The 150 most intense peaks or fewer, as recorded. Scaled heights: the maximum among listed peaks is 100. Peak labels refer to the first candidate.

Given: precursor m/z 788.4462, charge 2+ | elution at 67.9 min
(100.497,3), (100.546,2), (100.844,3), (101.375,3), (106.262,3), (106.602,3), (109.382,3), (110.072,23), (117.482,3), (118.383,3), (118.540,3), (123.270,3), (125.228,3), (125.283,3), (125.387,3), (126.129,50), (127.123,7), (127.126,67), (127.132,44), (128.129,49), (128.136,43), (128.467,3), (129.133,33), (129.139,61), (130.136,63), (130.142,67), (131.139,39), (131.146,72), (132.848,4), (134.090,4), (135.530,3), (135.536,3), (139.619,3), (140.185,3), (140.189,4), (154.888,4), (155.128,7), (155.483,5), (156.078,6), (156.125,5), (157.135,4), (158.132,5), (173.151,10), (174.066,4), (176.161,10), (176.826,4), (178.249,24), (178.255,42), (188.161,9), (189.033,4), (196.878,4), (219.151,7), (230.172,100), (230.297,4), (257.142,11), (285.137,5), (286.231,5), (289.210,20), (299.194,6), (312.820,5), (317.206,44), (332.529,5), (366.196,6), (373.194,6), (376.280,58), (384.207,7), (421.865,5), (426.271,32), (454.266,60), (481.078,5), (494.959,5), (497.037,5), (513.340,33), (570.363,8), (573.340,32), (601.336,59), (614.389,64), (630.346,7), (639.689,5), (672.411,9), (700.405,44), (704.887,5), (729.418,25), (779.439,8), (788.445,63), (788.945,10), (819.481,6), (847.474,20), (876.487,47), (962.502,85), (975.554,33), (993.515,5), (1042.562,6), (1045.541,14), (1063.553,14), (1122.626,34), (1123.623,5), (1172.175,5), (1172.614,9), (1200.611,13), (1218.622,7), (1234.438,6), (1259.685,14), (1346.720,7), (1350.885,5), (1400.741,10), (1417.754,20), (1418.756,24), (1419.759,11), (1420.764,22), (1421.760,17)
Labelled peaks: 376.280 y1 +K(tmt) | 513.340 y2 +H | 614.389 y3 +T | 729.418 y4 +D | 876.487 y5 +F | 975.554 y6 +V | 1122.626 y7 +F | 1259.685 y8 +H | 630.346 y8(2+) | 317.206 b1 +(tmt)-S | 454.266 b2 +H | 601.336 b3 +F | 700.405 b4 +V | 847.474 b5 +F | 962.502 b6 +D | 1063.553 b7 +T | 1200.611 b8 +H | 1045.541 b7-H2O | 289.210 a1 | 426.271 a2 | 573.340 a3 | 672.411 a4 | 819.481 a5 | 1172.614 a8 | 779.439 prec-H2O(2+) | 788.445 prec(2+) | 257.142 HF-CO internal | 285.137 HF internal | 384.207 HFV internal | 110.072 imm H | 230.172 cleaved tag | 126.129 reporter | 127.123 reporter | 127.126 reporter | 127.132 reporter | 128.129 reporter | 128.136 reporter | 129.133 reporter | 129.139 reporter | 130.136 reporter | 130.142 reporter | 131.139 reporter | 131.146 reporter | 788.945 prec(2+) iso1 | 1123.623 y7 iso1
Putative peptide: (tmt)-SHFVFDTHK(tmt) (almost certain, 99%)
Elemental formula: C68[13C]8H112N16[15N]2O18
Calculated monoisotopic mass: 1574.8611 Da
Share of listed intensity explained: 78%
Cleavages seen: 8 of 8
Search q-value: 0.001
Protein: Anti-sigma factor antagonist (Dhaf_4431, B8FVN4)
Location: 41-49
Precursor neutral mass: 1574.878 Da

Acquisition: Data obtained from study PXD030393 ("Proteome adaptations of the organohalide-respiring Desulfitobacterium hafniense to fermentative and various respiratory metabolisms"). The origin of the sample is Desulfitobacterium hafniense DCB-2. The sample: strain: DCB-2; material: cells; extract: OFF-Gel peptide fraction; fraction: 10. The protein sample was treated with trypsin for digestion. Fragmentation was carried out by HCD, with Orbitrap Fusion Lumos as the instrument.